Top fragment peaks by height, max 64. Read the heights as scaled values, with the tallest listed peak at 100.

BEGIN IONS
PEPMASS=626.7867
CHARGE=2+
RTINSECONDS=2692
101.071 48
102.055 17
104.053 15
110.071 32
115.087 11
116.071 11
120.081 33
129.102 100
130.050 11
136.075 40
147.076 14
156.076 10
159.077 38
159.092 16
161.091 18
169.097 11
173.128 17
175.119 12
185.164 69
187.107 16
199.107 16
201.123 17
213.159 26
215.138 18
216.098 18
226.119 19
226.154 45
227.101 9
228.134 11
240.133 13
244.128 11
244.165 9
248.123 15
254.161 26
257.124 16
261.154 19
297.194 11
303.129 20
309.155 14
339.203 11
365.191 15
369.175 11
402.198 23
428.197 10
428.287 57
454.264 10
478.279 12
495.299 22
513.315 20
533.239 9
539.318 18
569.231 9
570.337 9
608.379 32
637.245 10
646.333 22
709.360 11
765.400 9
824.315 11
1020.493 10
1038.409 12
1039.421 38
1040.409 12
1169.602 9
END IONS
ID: SSQVMQGMGVSAA
Confidence in the match: highly likely
Share of listed intensity explained: 13%; Backbone bonds with an ion: 5 of 12; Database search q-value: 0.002; Source protein: Heterogeneous nuclear ribonucleoprotein F (Hnrnpf, Q9Z2X1); Protein positions: 373-385; Precursor neutral mass: 1251.559 Da; Stretches of unproven order: S1-Q3, Q6-V10
Identified fragments: 101.07 is imm Q, 104.05 is imm M, 147.08 is a2, 161.09 is y2, 248.12 is y3, 303.13 is b3, 402.20 is b4, 533.24 is b5

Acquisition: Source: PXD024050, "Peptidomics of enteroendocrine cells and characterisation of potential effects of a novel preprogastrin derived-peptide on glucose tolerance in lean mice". The sample analysed here came from Mus musculus. Digestion enzyme: none used. Recorded on Q Exactive.